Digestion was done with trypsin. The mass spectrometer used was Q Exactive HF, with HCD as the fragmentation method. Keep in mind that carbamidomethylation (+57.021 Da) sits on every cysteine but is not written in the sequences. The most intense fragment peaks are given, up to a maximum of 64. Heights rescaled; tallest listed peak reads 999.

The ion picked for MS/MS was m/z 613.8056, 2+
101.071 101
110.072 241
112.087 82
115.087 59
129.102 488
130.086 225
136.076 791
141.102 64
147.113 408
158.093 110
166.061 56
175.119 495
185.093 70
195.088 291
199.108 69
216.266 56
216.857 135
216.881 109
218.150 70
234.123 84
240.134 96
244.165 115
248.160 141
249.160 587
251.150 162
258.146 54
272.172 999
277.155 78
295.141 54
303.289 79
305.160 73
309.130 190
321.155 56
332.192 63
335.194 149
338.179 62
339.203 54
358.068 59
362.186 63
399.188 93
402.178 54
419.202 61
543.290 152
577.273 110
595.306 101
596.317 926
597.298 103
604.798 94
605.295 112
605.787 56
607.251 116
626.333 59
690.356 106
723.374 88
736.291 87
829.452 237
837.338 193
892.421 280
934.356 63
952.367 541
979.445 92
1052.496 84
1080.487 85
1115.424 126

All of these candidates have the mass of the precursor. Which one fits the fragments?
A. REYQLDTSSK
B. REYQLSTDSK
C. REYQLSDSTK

C
Matched b and y fragment ions: 4 for A, 4 for B and 8 for C.

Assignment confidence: confident
Peak assignments:
mz,ion
101.071,immonium Q
112.087,immonium R-NH3
129.102,y1-H2O
130.086,y1-NH3
136.076,immonium Y
147.113,y1
248.160,y2
335.194,y3
577.273,b4
604.798,precursor-H2O^2+
605.295,precursor-NH3^2+
690.356,b5
892.421,b7
979.445,b8
1052.496,y9-H2O
1080.487,b9
Likely also present: LYDTECDNAK (2+), giving y2 218.150, b2 277.155, y3 332.192, y5 607.251, y6 736.291, y7 837.338, y8 952.367, y9 1115.424